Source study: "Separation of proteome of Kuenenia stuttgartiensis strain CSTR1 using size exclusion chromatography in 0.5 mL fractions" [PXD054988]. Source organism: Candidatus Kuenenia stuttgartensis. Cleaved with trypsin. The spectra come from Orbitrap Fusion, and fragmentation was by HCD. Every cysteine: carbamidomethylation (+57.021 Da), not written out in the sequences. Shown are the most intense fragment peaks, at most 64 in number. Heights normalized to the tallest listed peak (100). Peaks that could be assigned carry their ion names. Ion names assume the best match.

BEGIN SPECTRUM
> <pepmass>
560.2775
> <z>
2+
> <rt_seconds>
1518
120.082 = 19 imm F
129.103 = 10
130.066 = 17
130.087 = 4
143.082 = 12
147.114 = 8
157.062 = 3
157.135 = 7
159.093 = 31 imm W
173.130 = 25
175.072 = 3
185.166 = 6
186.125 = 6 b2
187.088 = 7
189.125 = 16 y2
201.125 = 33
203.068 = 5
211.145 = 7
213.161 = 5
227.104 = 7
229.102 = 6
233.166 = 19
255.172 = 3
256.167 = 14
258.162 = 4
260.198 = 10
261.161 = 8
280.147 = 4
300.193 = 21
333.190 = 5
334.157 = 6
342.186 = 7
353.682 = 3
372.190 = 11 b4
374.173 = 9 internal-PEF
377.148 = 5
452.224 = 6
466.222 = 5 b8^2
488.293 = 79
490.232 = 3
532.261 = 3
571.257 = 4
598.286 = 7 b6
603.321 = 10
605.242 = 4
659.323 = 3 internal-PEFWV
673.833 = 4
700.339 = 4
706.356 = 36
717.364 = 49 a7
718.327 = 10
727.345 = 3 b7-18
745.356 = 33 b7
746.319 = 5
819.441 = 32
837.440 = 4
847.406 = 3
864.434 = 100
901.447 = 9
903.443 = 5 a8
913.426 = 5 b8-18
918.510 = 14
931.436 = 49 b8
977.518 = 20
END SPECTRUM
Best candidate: GKGEPEFWVA (0.99)
Theoretical neutral mass: 1118.5397 Da | Mass error: +0.7 ppm | Matched intensity: 29% | Bonds covered: 5 of 9 | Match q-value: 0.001 | Source protein: Large ribosomal subunit protein uL16 (rplP, A0A2C9CHS5) | Observed mass: 1118.540 Da | Termini: one end was not made by the enzyme